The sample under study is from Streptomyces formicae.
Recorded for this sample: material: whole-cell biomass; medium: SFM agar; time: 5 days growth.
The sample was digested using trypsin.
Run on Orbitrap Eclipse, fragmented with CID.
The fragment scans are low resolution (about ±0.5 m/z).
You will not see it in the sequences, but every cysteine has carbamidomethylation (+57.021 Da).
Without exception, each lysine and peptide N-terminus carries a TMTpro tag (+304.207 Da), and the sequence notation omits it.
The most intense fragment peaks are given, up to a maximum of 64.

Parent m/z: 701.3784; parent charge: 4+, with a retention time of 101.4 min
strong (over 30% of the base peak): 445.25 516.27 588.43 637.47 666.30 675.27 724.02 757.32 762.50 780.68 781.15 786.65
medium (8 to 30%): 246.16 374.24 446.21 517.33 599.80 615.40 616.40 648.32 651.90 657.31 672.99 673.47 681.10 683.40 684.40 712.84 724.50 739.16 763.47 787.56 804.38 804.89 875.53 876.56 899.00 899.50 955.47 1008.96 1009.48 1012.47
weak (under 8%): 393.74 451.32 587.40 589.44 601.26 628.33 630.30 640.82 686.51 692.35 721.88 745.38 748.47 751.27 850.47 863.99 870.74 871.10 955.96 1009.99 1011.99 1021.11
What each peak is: 246.16 [y2 +AR] | 374.24 [y3 +Q] | 445.25 [y4 +A] | 516.27 [y5 +A] | 615.40 [y6 +V] | 762.50 [y7 +F] | 875.53 [y8 +L] | 681.10 [y13++] | 1008.96 [y19++] | 588.43 [b3 +VLA] | 757.32 [b12++] | 1021.11 [b17++] | 748.47 [b12-H2O++] | 899.00 [b15-H2O++] | 955.47 [b16-H2O++] | 446.21 [y4 13C] | 589.44 [b3 13C] | 763.47 [y7 13C] | 876.56 [y8 13C]
Rank 1: VLAPTPDDSLEAGDELLFVAAQAR, probability 0.99
Chemical formula: C118[13C]7H201N29[15N]2O41
Mass error: +2.6 ppm
Bonds covered: 11 of 23
Source protein: Trk system potassium uptake protein TrkA (KY5_6007c, A0A291QHV8)
Position in protein: 185-208
Stretches of unproven order: V1-A3, P4-T5, P6-E11, G13-L16, A23-R24